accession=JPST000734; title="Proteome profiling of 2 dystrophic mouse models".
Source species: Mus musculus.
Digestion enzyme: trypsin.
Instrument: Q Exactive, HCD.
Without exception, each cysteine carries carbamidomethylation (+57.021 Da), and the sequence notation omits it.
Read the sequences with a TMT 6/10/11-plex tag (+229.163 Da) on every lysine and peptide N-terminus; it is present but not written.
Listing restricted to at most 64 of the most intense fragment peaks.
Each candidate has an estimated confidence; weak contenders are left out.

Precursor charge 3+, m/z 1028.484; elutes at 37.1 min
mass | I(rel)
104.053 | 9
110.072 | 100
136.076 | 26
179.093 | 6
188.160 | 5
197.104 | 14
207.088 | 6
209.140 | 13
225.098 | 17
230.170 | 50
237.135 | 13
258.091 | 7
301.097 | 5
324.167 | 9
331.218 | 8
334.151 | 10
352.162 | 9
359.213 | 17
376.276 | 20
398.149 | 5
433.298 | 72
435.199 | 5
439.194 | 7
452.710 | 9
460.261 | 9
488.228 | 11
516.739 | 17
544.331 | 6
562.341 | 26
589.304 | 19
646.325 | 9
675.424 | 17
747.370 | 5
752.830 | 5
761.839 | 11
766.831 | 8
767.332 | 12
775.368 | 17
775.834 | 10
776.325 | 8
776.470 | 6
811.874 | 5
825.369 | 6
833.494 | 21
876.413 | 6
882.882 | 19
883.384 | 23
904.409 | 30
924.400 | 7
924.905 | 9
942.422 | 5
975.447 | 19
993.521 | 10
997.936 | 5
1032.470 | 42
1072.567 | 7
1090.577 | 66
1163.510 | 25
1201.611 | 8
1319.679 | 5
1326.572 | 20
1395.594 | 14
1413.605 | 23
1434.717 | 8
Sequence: ETEGEEAGMYSHVDTQPCGTLEGK, 99%
Modified residues: only the fixed ones | Monoisotopic mass: 3082.4265 Da | Bonds covered: 22 of 23 | Observed mass: 3082.430 Da
Explained peaks: 376.276 = y1, 433.298 = y2, 562.341 = y3, 675.424 = y4, 776.470 = y5, 833.494 = y6, 993.521 = y7, 1090.577 = y8, 1319.679 = y10, 1434.717 = y11, 359.213 = b1, 460.261 = b2, 589.304 = b3, 646.325 = b4, 775.368 = b5, 904.409 = b6, 975.447 = b7, 1032.470 = b8, 1163.510 = b9, 1326.572 = b10, 1413.605 = b11, 775.834 = b12++, 825.369 = b13++, 882.882 = b14++, 544.331 = y3-H2O, 1072.567 = y8-H2O, 1201.611 = y9-NH3, 1395.594 = b11-H2O, 766.831 = b12-H2O++, 924.400 = b15-H2O++, 331.218 = a1, 747.370 = a5, 876.413 = a6, 197.104 = internal SH-CO, 207.088 = internal SH-H2O, 209.140 = internal HV-CO, 225.098 = internal SH, 237.135 = internal HV, 258.091 = internal PC, 324.167 = internal SHV, 352.162 = internal HVD, 439.194 = internal SHVD, 104.053 = immonium M, 110.072 = immonium H, 136.076 = immonium Y, 230.170 = cleaved tag, 767.332 = b12-H2O++ isotope, 883.384 = b14++ isotope, 924.905 = b15-H2O++ isotope